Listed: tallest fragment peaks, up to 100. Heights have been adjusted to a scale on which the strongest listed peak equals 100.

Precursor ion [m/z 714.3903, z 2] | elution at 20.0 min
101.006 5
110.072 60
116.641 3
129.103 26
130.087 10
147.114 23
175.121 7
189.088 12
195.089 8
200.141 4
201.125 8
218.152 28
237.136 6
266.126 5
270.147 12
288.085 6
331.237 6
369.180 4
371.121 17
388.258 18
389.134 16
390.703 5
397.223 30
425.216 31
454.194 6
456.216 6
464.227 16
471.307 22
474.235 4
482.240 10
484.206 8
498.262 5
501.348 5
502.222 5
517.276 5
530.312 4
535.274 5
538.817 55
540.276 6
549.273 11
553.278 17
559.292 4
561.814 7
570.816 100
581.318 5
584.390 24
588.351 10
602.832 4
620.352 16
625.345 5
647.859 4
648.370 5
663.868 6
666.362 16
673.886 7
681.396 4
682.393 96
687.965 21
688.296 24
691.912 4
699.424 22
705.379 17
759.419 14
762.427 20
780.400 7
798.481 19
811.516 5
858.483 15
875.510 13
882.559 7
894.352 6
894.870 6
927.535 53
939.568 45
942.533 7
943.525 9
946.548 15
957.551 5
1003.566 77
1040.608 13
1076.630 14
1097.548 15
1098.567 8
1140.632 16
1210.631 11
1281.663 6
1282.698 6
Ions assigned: 110.07 -> imm H, 129.10 -> y1-H2O, 130.09 -> y1-NH3, 147.11 -> y1, 189.09 -> b2, 195.09 -> internal-HG, 200.14 -> y2-H2O, 201.13 -> y2-NH3, 218.15 -> y2, 237.14 -> internal-VH, 266.13 -> internal-HGA, 270.15 -> b3-H2O, 331.24 -> y3, 388.26 -> y4, 390.70 -> b8^2, 397.22 -> a4, 425.22 -> b4, 464.23 -> b9^2, 482.24 -> b5, 501.35 -> y5, 535.27 -> b6-H2O, 538.82 -> y11-CH4SO^2, 540.28 -> b11-H2O^2, 549.27 -> b11^2, 553.28 -> b6, 570.82 -> y11^2, 588.35 -> y12-CH4SO^2, 620.35 -> y12^2, 648.37 -> y6, 663.87 -> y13^2, 666.36 -> b7, 682.39 -> parent-CH4SO^2, 705.38 -> parent-H2O^2, 762.43 -> y7, 780.40 -> b8, 858.48 -> y8-NH3, 875.51 -> y8, 939.57 -> y10-CH4SO, 946.55 -> y9, 1003.57 -> y10, 1076.63 -> y11-CH4SO, 1097.55 -> b11, 1140.63 -> y11, 1210.63 -> b12, 1281.66 -> b13
Best hit: TSVHGAINM[Oxidation]LGLAK
Chance of being right: 99%
Other contenders: none found
Mods: oxidation on M9
Backbone bonds with an ion: 13 of 13
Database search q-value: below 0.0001
Source protein: UDP-glucuronate decarboxylase (C3Y92_03565, A0A4P6HMN3)
Precursor neutral mass: 1426.766 Da
Order taken from the database: none

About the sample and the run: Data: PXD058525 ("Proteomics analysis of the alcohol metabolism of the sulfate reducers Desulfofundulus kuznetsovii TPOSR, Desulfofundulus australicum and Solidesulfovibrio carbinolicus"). Experimental condition: material: cells; genotype: wild type; treatment: electron donor: ethanol; dose: 20 mM; medium: sulfate basal medium with cobalt and vitamin B12; time: mid-exponential phase. The protein sample was treated with trypsin for digestion. How were the spectra acquired? On Orbitrap Exploris 480, using HCD.